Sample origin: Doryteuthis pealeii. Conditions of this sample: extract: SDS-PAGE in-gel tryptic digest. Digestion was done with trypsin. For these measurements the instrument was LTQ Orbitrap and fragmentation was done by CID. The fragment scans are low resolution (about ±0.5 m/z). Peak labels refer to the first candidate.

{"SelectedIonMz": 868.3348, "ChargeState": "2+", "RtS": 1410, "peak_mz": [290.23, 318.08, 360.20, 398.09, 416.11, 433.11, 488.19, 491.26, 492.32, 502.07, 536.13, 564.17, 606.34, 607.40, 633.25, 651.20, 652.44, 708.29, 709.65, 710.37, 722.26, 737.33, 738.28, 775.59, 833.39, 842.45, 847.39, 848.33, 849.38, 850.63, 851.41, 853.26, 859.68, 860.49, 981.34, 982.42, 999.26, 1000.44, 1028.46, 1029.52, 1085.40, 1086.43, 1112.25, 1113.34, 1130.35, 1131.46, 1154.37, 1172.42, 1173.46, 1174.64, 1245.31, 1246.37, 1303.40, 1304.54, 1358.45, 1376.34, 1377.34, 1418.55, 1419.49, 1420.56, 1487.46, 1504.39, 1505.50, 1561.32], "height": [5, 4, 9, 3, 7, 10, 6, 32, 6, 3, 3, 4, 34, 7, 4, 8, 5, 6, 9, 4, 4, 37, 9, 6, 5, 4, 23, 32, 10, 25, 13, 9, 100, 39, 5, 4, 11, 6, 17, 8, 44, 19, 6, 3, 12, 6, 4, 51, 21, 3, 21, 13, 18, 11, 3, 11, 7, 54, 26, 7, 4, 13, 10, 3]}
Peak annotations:
m/z 360.20: y3 +QGR
m/z 491.26: y4 +M
m/z 606.34: y5 +D
m/z 737.33: y6 +M
m/z 1028.46: y8 +YQ
m/z 1085.40: y9 +G
m/z 1172.42: y10 +S
m/z 1303.40: y11 +M
m/z 1418.55: y12 +D
m/z 709.65: y12 2+
m/z 318.08: b2 +WM
m/z 433.11: b3 +D
m/z 564.17: b4 +M
m/z 651.20: b5 +S
m/z 708.29: b6 +G
m/z 999.26: b8 +YQ
m/z 1130.35: b9 +M
m/z 1245.31: b10 +D
m/z 1376.34: b11 +M
m/z 1504.39: b12 +Q
m/z 1561.32: b13 +G
m/z 847.39: y7-H2O
m/z 848.33: y7-NH3
m/z 1154.37: y10-H2O
m/z 416.11: b3-NH3
m/z 633.25: b5-H2O
m/z 853.26: b7-H2O
m/z 981.34: b8-H2O
m/z 1112.25: b9-H2O
m/z 1358.45: b11-H2O
m/z 1487.46: b12-NH3
m/z 290.23: a2
m/z 536.13: a4
m/z 859.68: precursor-H2O 2+
m/z 492.32: y4 M+1
m/z 607.40: y5 M+1
m/z 738.28: y6 M+1
m/z 849.38: y7-NH3 M+1
m/z 1000.44: b8 M+1
m/z 1029.52: y8 M+1
m/z 1086.43: y9 M+1
m/z 1131.46: b9 M+1
m/z 1173.46: y10 M+1
m/z 1246.37: b10 M+1
m/z 1304.54: y11 M+1
m/z 1377.34: b11 M+1
m/z 1419.49: y12 M+1
m/z 1505.50: b12 M+1
Potential peptides:
1. WMDMSGYQMDMQGR: 99%
Molecular formula: C71H106N20O23S4 | Monoisotopic mass: 1734.6623 Da | Cleavages seen: 11 of 13 | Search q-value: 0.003 | Observed mass: 1734.655 Da | Order not shown by the fragments: W1-M2, Y7-Q8